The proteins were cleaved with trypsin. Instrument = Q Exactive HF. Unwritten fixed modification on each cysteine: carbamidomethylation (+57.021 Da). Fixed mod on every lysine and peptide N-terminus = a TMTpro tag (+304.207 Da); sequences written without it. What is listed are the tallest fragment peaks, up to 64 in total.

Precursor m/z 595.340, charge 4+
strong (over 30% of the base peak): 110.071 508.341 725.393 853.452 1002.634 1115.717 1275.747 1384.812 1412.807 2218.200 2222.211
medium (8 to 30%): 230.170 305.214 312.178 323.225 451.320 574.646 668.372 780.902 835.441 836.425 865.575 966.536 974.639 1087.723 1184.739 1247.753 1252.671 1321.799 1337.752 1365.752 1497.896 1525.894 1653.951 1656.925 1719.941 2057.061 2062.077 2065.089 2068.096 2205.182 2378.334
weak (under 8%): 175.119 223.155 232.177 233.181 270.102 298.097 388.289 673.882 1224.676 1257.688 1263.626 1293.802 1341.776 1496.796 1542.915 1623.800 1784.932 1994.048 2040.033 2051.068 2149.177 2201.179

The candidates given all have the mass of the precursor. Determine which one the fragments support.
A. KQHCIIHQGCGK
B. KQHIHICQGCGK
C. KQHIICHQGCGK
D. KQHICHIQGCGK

Answer: D
Matches (b and y ions) = 10 for A, 11 for B, 11 for C and 14 for D.

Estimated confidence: 99%
Assigned peaks:
m/z 110.071: immonium H
m/z 270.102: internal-CH-CO
m/z 298.097: internal-CH
m/z 305.214: cleaved tag
m/z 451.320: y1
m/z 508.341: y2
m/z 668.372: y3
m/z 725.393: y4
m/z 836.425: y5-NH3
m/z 853.452: y5
m/z 865.575: b2
m/z 966.536: y6
m/z 974.639: a3
m/z 1002.634: b3
m/z 1087.723: a4
m/z 1115.717: b4
m/z 1247.753: a5
m/z 1263.626: y8
m/z 1275.747: b5
m/z 1384.812: a6
m/z 1412.807: b6
m/z 1497.896: a7
m/z 1525.894: b7
m/z 1653.951: b8
m/z 2378.334: prec